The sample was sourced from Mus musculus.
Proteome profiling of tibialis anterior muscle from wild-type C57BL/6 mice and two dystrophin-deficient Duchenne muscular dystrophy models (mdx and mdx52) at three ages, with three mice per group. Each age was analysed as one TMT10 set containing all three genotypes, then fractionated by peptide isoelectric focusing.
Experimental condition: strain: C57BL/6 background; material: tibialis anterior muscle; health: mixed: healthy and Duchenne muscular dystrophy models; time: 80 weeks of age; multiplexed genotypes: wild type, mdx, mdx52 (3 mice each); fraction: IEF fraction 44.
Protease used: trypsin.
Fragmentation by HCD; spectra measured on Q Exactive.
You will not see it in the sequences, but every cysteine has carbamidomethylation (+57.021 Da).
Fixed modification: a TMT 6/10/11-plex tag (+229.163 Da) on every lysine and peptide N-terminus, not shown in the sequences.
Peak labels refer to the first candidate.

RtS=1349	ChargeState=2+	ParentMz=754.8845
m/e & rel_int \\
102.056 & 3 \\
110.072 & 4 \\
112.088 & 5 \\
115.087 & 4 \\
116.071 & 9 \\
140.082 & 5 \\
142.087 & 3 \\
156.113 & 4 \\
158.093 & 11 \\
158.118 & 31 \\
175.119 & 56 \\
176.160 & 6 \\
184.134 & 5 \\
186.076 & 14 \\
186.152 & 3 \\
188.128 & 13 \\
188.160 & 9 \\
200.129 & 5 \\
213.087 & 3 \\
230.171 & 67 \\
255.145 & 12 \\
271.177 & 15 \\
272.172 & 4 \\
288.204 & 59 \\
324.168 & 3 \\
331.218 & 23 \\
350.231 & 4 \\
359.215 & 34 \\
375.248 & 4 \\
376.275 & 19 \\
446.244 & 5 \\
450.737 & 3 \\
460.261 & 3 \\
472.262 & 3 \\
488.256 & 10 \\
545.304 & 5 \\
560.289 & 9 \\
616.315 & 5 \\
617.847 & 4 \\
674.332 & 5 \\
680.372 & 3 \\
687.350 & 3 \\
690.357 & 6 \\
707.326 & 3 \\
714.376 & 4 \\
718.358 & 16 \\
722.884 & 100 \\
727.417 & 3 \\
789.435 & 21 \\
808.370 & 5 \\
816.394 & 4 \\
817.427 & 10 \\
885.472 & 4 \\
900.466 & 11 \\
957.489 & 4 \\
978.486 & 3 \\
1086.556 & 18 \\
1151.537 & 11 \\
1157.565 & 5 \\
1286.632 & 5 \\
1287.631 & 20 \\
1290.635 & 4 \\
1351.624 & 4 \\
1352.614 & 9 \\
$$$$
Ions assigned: y1 (175.119) | y2 (288.204) | y5 (545.304) | b1 (359.215) | b2 (446.244) | b3 (560.289) | b5 (718.358) | b6 (817.427) | y1-NH3 (158.093) | y2-NH3 (271.177) | y6-H2O (674.332) | y11-CH4SO (1086.556) | b7-CH4SO (900.466) | b8-CH4SO (957.489) | b10-CH4SO (1157.565) | a1 (331.218) | a6 (789.435) | precursor-CH4SO^2 (722.884) | immonium E (102.056) | immonium R-NH3 (112.088) | tag ion (230.171)
Top hit: ESNGTVM[Oxidation]GAELR
Certainty: almost certain, 99%
PTMs: oxidation on M7
Theoretical neutral mass: 1507.7503 Da
Mass error: +2.7 ppm
Explained intensity: 63%
Backbone bonds with an ion: 8 of 11
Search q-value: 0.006
From protein: Myosin light chain 4 (Myl4, P09541)
Position in protein: 141-152
Neutral mass: 1507.754 Da
Stretches of unproven order: G4-T5, G8-E10